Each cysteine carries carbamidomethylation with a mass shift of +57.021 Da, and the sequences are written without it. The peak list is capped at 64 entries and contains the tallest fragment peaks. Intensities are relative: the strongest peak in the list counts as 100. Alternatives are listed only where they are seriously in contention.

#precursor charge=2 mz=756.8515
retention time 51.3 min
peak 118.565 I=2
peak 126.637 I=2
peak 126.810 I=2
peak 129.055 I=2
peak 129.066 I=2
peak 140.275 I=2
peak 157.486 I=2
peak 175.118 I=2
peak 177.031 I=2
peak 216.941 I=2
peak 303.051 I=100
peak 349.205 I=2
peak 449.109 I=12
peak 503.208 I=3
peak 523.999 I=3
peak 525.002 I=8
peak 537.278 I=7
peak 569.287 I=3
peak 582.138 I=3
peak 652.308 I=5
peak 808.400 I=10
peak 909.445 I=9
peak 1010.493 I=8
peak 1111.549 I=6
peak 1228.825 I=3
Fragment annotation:
175.118 y1 +R
537.278 y4 +NTF
652.308 y5 +D
808.400 y7 +GV
909.445 y8 +T
1010.493 y9 +T
1111.549 y10 +T
503.208 b5
Candidates: {"[Acetyl]-ASSNTTTGVDNTFR": "99%"}
Mass error: +2.1 ppm
Matched intensity: 25%
Bond coverage: 7 of 13
Neutral mass: 1511.688 Da
Residues whose order the peaks leave open: A1-N4, G8-V9, N11-F13

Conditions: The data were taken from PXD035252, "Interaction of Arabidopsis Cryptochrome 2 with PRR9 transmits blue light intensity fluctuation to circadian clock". Organism of origin: Arabidopsis thaliana. Conditions of this sample: genotype: PRR9:PRR9-GFP transgenic; material: seedlings; treatment: blue light 40 µmol m-2 s-1; time: 5 h blue light from ZT0 (ZT5); medium: MS medium with 3% sucrose; extract: GFP-Trap immunoprecipitation of PRR9-GFP, on-bead trypsin digest. The digestion used trypsin. The measurements used Orbitrap Fusion Lumos as the mass spectrometer and HCD for fragmentation.